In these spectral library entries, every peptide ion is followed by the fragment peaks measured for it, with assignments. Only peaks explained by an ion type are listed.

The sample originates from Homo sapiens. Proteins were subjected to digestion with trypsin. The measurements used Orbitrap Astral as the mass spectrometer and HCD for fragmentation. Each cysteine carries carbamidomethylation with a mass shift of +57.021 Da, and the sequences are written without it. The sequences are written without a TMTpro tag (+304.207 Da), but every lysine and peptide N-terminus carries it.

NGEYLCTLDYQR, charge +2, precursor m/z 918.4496
136.075 [159](Y immonium) 175.119 [298](y1) 286.149 [65](y2-NH3) 419.257 [215](b1) 449.212 [166](y3-NH3) 466.240 [1000](y3) 490.194 [70](CTLD internal) 581.270 [99](y4) 605.322 [124](b3) 768.385 [85](b4)
881.464 [108](b5) 1041.505 [72](b6) 1231.571 [63](y9) 1342.613 [132](y10-H2O)
Confidence in the match: confident, 99%

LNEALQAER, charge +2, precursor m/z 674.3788
175.119 [1000](y1) 305.213 [564](tag ion) 375.199 [208](y3) 390.302 [230](a1) 418.298 [358](b1) 661.388 [671](b3) 687.378 [723](y6) 732.424 [441](b4) 845.500 [348](b5) 930.462 [437](y8)
973.557 [480](b6)
Confidence in the match: confident, 98%

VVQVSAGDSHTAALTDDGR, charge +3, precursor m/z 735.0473
110.071 [788](H immonium) 158.091 [116](y1-NH3) 175.119 [100](y1) 197.103 [107](SH-CO internal) 225.097 [146](SH internal) 228.133 [92](VQ internal) 232.139 [1000](y2) 239.114 [113](HT internal) 347.166 [378](y3) 376.286 [94](a1)
404.284 [713](b1) 503.353 [419](b2) 519.750 [172](y10-H2O++) 563.242 [218](y5) 631.408 [432](b3) 633.837 [82](b10-H2O++) 676.324 [208](y6) 684.366 [175](b11-H2O++) 693.366 [110](b11++) 693.814 [99](y14++)
702.481 [144](a4) 719.884 [238](b12-H2O++) 730.479 [324](b4) 747.363 [354](y7) 817.510 [89](b5) 818.402 [545](y8) 820.956 [78](b14++) 919.449 [440](y9) 1060.599 [192](b8) 1147.628 [192](b9)
1386.640 [115](y14) 1473.651 [126](y15)
Confidence in the match: confident, 99%

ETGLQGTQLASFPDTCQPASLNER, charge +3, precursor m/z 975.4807
120.081 [172](F immonium) 175.119 [234](y1) 213.088 [207](PD internal) 314.134 [228](PDT internal) 531.288 [138](y4) 592.326 [396](b3) 602.222 [237](PDTCQ internal) 677.413 [255](a4) 689.355 [133](y6) 705.410 [1000](b4)
786.407 [995](y7) 833.467 [376](b5) 1074.496 [362](y9) 1175.542 [519](y10) 1387.624 [926](y12) 1692.757 [142](y15)
Confidence in the match: confident, 99%

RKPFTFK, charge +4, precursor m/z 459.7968
120.080 [359](F immonium) 305.215 [252](tag ion) 438.800 [1000](b2-NH3++) 451.319 [540](y1) 560.860 [175](b4-NH3++) 598.390 [452](y2) 611.386 [201](b5-NH3++) 699.435 [272](y3) 943.556 [230](y5)
Confidence in the match: confident, 98%